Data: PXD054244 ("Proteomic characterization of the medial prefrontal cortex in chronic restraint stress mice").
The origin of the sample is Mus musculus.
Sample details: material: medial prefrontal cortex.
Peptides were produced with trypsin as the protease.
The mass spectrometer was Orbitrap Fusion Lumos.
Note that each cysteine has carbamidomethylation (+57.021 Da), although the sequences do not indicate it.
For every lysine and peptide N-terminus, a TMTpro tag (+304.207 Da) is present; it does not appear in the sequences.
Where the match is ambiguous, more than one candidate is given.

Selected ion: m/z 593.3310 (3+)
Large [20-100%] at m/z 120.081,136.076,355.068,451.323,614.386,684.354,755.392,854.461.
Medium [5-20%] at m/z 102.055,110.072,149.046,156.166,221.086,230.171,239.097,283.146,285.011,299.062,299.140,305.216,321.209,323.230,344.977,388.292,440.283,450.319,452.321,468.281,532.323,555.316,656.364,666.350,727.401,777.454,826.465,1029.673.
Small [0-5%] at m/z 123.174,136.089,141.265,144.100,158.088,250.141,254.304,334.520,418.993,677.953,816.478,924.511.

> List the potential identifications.
YSEAVFYYK
ID confidence: 99%

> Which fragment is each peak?
102.055 (immonium E), 120.081 (immonium F), 136.076 (immonium Y), 305.216 (cleaved tag), 440.283 (a1), 451.323 (y1), 468.281 (b1), 555.316 (b2), 614.386 (y2), 656.364 (a3), 666.350 (b3-H2O), 684.354 (b3), 727.401 (a4), 755.392 (b4), 777.454 (y3), 826.465 (a5), 854.461 (b5), 924.511 (y4)

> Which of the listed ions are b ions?
b1, b2, b3, b4 and b5.

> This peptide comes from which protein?
Calpain-7 (Capn7, Q9R1S8), residues 26 to 34.

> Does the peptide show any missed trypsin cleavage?
Missed cleavages: none.